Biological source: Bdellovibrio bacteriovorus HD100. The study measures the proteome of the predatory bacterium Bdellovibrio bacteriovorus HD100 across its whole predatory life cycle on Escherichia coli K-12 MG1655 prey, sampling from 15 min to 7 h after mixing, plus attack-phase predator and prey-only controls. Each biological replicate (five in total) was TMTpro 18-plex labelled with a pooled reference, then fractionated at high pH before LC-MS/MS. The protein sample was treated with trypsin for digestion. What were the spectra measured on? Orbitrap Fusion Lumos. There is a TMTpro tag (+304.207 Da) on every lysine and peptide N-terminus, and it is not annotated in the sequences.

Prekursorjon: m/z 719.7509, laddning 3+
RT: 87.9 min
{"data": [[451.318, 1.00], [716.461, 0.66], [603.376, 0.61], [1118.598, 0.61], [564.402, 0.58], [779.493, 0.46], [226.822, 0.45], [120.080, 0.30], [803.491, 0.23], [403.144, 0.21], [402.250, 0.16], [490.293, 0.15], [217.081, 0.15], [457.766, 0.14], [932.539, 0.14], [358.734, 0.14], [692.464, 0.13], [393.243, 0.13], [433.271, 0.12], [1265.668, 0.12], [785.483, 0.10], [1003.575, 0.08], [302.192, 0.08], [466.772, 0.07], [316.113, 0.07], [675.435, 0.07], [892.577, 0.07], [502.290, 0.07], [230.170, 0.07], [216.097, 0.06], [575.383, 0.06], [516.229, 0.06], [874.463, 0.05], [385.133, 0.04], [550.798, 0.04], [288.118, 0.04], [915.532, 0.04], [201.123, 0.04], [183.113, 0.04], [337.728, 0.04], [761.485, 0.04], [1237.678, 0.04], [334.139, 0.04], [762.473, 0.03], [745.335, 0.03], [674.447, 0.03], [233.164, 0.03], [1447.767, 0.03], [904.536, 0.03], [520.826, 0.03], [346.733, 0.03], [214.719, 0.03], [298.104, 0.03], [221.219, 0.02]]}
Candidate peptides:
* QGLLSEADFLSQIK [near certain]
Mods: only the fixed ones | Calculated monoisotopic mass: 2156.2338 Da | Error: -1.4 ppm | Bonds covered: 13 of 13 | From protein: Conserved hypothetical iron-regulated protein (Bd2410, Q6MKI0) | Taxon: Bdellovibrio bacteriovorus | Precursor neutral mass: 2156.231 Da | Order not shown by the fragments: none
Peak labels:
120.080	Imm-F
183.113	int. LS-H2O
201.123	int. LS
216.097	int. SQ
217.081	int. SE
288.118	int. SEA
298.104	int. EAD-H2O
316.113	int. EAD
334.139	int. ADF
346.733	y3(2+)
403.144	int. SEAD
433.271	b1
451.318	y1
490.293	b2
564.402	y2
575.383	a3
603.376	b3
674.447	y3-H2O
675.435	y3-NH3
692.464	y3
716.461	b4
761.485	y4-H2O
762.473	y4-NH3
779.493	y4
785.483	b5-H2O
803.491	b5
892.577	y5
904.536	a6
932.539	b6
1003.575	b7
1118.598	b8
1237.678	a9
1265.668	b9
1447.767	b11-H2O